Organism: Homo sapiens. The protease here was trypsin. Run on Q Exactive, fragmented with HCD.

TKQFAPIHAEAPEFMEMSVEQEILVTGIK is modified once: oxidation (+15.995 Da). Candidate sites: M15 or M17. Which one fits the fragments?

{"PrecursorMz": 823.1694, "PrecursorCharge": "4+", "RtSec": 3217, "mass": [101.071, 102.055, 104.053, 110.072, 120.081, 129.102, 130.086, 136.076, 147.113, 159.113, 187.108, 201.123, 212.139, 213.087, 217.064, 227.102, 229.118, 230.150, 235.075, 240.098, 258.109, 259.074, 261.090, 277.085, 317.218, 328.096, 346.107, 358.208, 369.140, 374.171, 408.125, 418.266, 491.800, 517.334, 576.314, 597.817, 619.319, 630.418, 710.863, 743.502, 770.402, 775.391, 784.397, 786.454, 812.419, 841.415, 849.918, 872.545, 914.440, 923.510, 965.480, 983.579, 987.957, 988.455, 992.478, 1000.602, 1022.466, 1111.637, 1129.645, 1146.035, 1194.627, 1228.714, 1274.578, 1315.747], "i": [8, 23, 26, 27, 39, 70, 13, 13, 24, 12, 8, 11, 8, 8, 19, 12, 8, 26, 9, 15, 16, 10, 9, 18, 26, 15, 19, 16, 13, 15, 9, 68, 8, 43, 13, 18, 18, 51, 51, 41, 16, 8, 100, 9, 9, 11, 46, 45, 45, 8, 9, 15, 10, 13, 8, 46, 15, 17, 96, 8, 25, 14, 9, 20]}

The ions b15(2+) at 849.918 and b16(2+) at 914.440 fit M17 and not M15. The modification sits at M17, so the peptide is TKQFAPIHAEAPEFMEM[Oxidation]SVEQEILVTGIK.

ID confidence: 98%
Marked peaks:
147.113,y1
317.218,y3
159.113,y3(2+)
418.266,y4
517.334,y5
630.418,y6
743.502,y7
872.545,y8
1000.602,y9
1129.645,y10
1228.714,y11
1315.747,y12
230.150,b2
358.208,b3
576.314,b5
786.454,b7
923.510,b8
1194.627,b11
597.817,b11(2+)
710.863,b13(2+)
784.397,b14(2+)
849.918,b15(2+)
914.440,b16(2+)
987.957,b17(2+)
129.102,y1-18
130.086,y1-17
201.123,y4-17(2+)
983.579,y9-17
491.800,y9-18(2+)
1111.637,y10-18
212.139,b2-18
775.391,b14-18(2+)
1022.466,b18-18(2+)
187.108,int SV
217.064,int M[Oxidation]S-18
227.102,int PE
229.118,int VE
235.075,int M[Oxidation]S
240.098,int EQ-18
258.109,int EQ
259.074,int EM[Oxidation]-18
261.090,int ME
277.085,int EM[Oxidation]
374.171,int PEF
408.125,int MEM[Oxidation]
619.319,int PIHAEA
101.071,imm(Q)
102.055,imm(E)
104.053,imm(M)
110.072,imm(H)
120.081,imm(F)
988.455,b17(2+) M+1